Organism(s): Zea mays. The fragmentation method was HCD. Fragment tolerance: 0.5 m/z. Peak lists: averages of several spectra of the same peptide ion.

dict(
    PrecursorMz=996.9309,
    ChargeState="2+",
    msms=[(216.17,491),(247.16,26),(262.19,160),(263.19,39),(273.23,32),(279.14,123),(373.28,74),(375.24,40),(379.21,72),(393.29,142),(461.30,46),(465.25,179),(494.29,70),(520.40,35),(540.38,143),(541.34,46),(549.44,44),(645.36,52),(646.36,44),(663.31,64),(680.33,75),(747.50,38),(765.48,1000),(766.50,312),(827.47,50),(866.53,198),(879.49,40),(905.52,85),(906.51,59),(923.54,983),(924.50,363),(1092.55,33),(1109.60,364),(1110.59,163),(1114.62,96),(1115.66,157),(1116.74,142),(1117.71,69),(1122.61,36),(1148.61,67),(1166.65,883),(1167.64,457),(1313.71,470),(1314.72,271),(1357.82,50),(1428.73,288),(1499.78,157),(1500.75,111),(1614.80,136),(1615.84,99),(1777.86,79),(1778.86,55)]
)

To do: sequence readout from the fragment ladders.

A neutral mass of 1991.847 Da follows from the precursor at m/z 996.9309 with charge 2+.

y series, reading in from the C-terminus, initial value water plus a proton (19.018):
y2 262.19: +243.17 = possibly D + K/Q, or E + N, or G + W, or R + S
y3 393.29: +131.10 = M
y4 540.38: +147.09 = F
y6 765.48: +225.10 = possibly K/Q + P
y7 866.53: +101.05 = T
y8 923.54: +57.01 = G
y9 1109.60: +186.06 = W
y10 1166.65: +57.05 = G
y11 1313.71: +147.06 = F
y12 1428.73: +115.02 = D
y13 1499.78: +71.05 = A
y14 1614.80: +115.02 = D
y15 1777.86: +163.06 = Y
Taking the last y ion from MH+ leaves 214.99 = possibly K/Q + S, or N + T

Beginning at a proton (1.007), read the b ions from the N-terminus:
b2 216.17: +215.16 = possibly K/Q + S, or N + T
b3 379.21: +163.04 = Y
b4 494.29: +115.08 = D
b 680.33: +186.04 = possibly W, or A + D, or E + G, or S + V
b 827.47: +147.14 = F

So far the sequence reads [gap 215.16]YDADFGWGT[gap 225.10]FM[gap 243.17], with masses in place of the unread parts.

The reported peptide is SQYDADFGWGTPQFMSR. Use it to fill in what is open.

- SQ: calculated 215.091, observed 215.16
- PQ: calculated 225.111, observed 225.10
- SR: calculated 243.133, observed 243.17
Total: 1991.847 Da calculated, 1991.847 Da from the precursor.

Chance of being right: 0.99
Marked peaks:
mz,ion
765.48,y(6)
923.54,y(8)
1166.65,y(10)
216.17,b(2)
1313.71,y(11)
1167.64,y(10) iso1
1109.60,y(9)
924.50,y(8) iso1
766.50,y(6) iso1
1428.73,y(12)
1314.72,y(11) iso1
866.53,y(7)
1110.59,y(9) iso1
262.19,y(2)
1499.78,y(13)
540.38,y(4)
393.29,y(3)
1614.80,y(14)
1500.75,y(13) iso1
1615.84,y(14) iso1
905.52,y(8)-18
1777.86,y(15)
680.33,b(6)
379.21,b(3)
494.29,b(4)
1148.61,y(10)-18
663.31,b(6)-17
1778.86,y(15) iso1
827.47,b(7)
541.34,y(4) iso1
375.24,y(3)-18
747.50,y(6)-18
1092.55,y(9)-17